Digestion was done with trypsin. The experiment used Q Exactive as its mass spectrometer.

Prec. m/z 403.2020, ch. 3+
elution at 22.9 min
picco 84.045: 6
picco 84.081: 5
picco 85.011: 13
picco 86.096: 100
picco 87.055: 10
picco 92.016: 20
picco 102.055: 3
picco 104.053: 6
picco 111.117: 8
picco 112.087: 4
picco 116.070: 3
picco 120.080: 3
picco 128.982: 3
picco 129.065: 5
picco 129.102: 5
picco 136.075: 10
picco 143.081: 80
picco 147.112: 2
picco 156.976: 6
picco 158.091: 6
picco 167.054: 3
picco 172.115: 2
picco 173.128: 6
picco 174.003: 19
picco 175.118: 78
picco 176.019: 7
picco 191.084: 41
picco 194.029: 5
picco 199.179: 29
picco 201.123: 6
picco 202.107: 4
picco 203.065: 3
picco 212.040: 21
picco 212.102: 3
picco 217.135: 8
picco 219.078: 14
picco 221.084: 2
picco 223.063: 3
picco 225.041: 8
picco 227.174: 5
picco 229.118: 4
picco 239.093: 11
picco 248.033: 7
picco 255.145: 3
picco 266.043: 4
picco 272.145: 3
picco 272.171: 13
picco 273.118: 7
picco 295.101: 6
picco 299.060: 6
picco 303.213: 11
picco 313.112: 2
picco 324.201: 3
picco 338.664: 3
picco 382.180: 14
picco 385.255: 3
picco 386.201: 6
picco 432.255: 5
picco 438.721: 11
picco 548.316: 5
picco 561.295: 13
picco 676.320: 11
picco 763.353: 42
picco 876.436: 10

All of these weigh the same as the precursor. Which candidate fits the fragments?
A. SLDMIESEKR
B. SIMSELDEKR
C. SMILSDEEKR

Best fit: C
The matched b and y ions number 4 for A, 6 for B and 11 for C.

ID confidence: 0.99
Marked peaks: 84.045 [imm E-H2O]; 84.081 [imm K-NH3]; 86.096 [imm L/I]; 102.055 [imm E]; 104.053 [imm M]; 112.087 [imm R-NH3]; 158.091 [y1-NH3]; 173.128 [int. LS-CO]; 175.118 [y1]; 191.084 [a2]; 199.179 [int. IL-CO]; 201.123 [int. LS]; 203.065 [int. SD]; 219.078 [b2]; 227.174 [int. IL]; 272.145 [y4-H2O(2+)]; 303.213 [y2]; 338.664 [y5(2+)]; 382.180 [y6(2+)]; 432.255 [y3]; 438.721 [y7(2+)]; 561.295 [y4]; 676.320 [y5]; 763.353 [y6]; 876.436 [y7]